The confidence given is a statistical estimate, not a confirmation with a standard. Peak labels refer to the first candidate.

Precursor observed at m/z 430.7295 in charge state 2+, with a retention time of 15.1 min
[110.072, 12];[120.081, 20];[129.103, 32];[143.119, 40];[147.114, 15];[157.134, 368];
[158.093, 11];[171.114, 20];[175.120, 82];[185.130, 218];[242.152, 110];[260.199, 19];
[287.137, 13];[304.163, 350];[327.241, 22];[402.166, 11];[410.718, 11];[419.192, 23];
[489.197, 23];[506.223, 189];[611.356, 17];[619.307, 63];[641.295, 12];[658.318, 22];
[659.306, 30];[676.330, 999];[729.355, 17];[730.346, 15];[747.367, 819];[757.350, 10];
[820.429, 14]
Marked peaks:
- 175.12: y1
- 304.16: y2
- 419.19: y3
- 506.22: y4
- 619.31: y5
- 676.33: y6
- 747.37: y7
- 185.13: b2
- 242.15: b3
- 158.09: y1-17
- 287.14: y2-17
- 402.17: y3-17
- 489.20: y4-17
- 658.32: y6-18
- 659.31: y6-17
- 729.36: y7-18
- 730.35: y7-17
- 157.13: a2
- 143.12: int GL-28
- 171.11: int GL
Ranked matches:
- IAGLSDER, probability 99%
Elemental formula: C35H61N11O14; Calculated mass: 859.4399 Da; Precursor mass error: +5.2 ppm; Share of listed intensity explained: 95%; From protein: Alanine--tRNA ligase (alaS, A0A4P6HHZ8); Location: 143-150; Precursor neutral mass: 859.444 Da; Order not fixed by the main ion series: none

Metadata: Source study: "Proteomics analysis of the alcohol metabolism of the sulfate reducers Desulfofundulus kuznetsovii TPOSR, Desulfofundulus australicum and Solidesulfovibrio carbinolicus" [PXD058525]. The protease here was trypsin. Tandem mass spectra were obtained on Orbitrap Exploris 480 by means of HCD fragmentation.